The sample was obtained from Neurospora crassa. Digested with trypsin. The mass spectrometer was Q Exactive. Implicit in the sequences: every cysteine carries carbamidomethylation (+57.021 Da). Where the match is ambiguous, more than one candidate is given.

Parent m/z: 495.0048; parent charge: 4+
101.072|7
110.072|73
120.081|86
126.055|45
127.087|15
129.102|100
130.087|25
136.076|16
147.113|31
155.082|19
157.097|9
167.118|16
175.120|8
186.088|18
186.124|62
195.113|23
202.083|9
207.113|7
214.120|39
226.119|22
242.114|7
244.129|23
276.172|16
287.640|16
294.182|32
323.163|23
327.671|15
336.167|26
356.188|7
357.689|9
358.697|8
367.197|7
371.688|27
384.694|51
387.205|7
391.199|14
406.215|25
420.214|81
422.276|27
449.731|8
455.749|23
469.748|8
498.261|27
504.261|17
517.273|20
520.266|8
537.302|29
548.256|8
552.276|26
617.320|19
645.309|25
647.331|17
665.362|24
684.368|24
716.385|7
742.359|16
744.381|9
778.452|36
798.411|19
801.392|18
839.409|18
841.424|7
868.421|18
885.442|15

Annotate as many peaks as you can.
m/z 147.113: y1
m/z 294.182: y2
m/z 422.276: y3
m/z 537.302: y4
m/z 684.368: y5
m/z 798.411: y6
m/z 885.442: y7
m/z 520.266: y9++
m/z 195.113: b2
m/z 517.273: b5
m/z 327.671: b6++
m/z 356.188: b7++
m/z 384.694: b8++
m/z 839.409: b9
m/z 420.214: b9++
m/z 469.748: b10++
m/z 498.261: b11++
m/z 647.331: b14++
m/z 129.102: y1-H2O
m/z 130.087: y1-NH3
m/z 276.172: y2-H2O
m/z 391.199: y6-NH3++
m/z 868.421: y7-NH3
m/z 167.118: a2
m/z 127.087: int. GP-CO
m/z 155.082: int. GP
m/z 157.097: int. VG
m/z 186.088: int. GGA
m/z 202.083: int. SN
m/z 226.119: int. PQ
m/z 242.114: int. GPS
m/z 244.129: int. DK
m/z 548.256: int. PQHGGA
m/z 101.072: immonium Q
m/z 110.072: immonium H
m/z 120.081: immonium F

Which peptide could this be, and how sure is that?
{"PPPPQHGGAVGPSNFDKFK": "firm"}

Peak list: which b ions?
b2, b5, b6, b7, b8, b9, b10, b11 and b14.

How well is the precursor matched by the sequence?
The calculated m/z equals 495.0049; accordingly, the error equals -0.2 ppm.